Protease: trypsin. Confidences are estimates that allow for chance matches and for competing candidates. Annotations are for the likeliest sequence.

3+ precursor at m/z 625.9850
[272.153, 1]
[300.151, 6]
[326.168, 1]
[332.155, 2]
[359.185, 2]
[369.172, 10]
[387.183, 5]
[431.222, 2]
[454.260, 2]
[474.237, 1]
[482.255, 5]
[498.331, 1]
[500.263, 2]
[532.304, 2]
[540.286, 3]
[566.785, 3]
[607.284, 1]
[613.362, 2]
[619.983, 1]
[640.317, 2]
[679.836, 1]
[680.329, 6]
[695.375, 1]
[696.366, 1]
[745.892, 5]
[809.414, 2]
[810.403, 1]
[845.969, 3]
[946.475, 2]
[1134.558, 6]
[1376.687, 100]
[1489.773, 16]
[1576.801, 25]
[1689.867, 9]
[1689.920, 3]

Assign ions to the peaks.
532.304 y_5+ | 695.375 y_6+ | 809.414 y_7+ | 946.475 y_8+ | 566.785 y_10++ | 640.317 y_11++ | 1376.687 y_12+ | 1489.773 y_13+ | 1576.801 y_14+ | 1689.920 y_15+ | 300.151 b_3+ | 387.183 b_4+ | 500.263 b_5+ | 679.836 y_12-H2O++ | 680.329 y_12-NH3++ | 369.172 b_4-H2O+ | 482.255 b_5-H2O+ | 272.153 a_3+ | 619.983 parent-H2O+++ | 332.155 internal PFS

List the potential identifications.
GEISIPFSVHNYASNLK
Match confidence: very strong
Alternatives: -

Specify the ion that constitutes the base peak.
You are looking at y_12+ at m/z 1376.687, which corresponds to the last 12 residues (PFSVHNYASNLK), charge 1+.

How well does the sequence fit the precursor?
Calculated m/z 625.9915 implies an error of -10.4 ppm.

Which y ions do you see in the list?
y5, y6, y7, y8, y10, y11, y12, y13, y14 and y15.